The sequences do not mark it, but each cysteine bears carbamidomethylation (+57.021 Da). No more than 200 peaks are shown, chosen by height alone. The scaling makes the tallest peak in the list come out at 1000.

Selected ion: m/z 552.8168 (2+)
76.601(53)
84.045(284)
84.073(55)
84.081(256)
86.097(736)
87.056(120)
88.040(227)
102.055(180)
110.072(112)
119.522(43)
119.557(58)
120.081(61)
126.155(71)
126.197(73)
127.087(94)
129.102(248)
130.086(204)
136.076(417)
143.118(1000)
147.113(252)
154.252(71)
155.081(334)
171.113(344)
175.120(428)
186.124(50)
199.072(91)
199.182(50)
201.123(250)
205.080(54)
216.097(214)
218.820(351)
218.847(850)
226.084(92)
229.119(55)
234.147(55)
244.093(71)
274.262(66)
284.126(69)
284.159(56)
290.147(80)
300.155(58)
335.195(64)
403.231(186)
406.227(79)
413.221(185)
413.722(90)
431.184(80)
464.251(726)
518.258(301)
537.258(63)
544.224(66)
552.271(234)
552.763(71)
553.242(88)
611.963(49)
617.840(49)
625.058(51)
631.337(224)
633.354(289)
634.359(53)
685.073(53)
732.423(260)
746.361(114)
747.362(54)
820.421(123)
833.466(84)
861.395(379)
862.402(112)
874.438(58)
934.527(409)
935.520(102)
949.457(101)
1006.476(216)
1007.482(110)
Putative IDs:
1) AVTTVNLASTK	0.99
Mods: none; Precursor mass error: +0.4 ppm; Intensity explained: 33%; Observed mass: 1103.619 Da; Order taken from the database: A1-V2, N6-L7, S9-T10
Assignments: a2 (143.118), immonium L/I (86.097), y9 (934.527), b2 (171.113), y6 (633.354), y7 (732.423), immonium K-17 (84.081), y1 (147.113), y1-18 (129.102), y1-17 (130.086), immonium N (87.056), y8 (833.466), y4 (406.227), y3 (335.195), y6 13C (634.359)

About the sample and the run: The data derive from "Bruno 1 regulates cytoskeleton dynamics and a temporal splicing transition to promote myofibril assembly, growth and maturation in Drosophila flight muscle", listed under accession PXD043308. The sample was sourced from Drosophila melanogaster. Experimental condition: material: flight muscle. Digestion: trypsin. Fragment spectra were generated by HCD and measured on Q Exactive HF.